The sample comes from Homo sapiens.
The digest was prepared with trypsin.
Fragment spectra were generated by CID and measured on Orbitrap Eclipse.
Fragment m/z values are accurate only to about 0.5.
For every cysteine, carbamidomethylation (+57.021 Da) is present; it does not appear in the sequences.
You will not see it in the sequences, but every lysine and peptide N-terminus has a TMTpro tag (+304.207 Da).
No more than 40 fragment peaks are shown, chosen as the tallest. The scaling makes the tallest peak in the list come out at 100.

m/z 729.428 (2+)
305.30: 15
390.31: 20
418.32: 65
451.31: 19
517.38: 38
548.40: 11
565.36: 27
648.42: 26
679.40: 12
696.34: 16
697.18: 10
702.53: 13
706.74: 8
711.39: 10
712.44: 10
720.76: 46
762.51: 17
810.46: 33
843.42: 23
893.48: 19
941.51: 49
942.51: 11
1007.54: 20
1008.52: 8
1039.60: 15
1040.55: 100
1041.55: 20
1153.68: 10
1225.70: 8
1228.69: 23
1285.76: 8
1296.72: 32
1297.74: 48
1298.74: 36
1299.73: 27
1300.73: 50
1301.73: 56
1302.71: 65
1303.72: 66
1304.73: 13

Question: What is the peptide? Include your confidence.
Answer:
1) IVMNMNK | firm, 99%

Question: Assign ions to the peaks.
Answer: a(1) at 390.31 | b(1) at 418.32 | y(1) at 451.31 | b(2) at 517.38 | y(2)-NH3 at 548.40 | y(2) at 565.36 | b(3) at 648.42 | y(3)-NH3 at 679.40 | y(3) at 696.34 | prec-H2O^2+ at 720.76 | b(4) at 762.51 | y(4) at 810.46 | b(5) at 893.48 | y(5) at 941.51 | y(5) 13C at 942.51 | b(6) at 1007.54 | b(6) 13C at 1008.52 | y(6) at 1040.55 | y(6) 13C at 1041.55

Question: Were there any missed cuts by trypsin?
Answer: It has none.

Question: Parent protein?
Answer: Very-long-chain 3-oxoacyl-CoA reductase (HSD17B12, Q53GQ0), residues 293 to 299.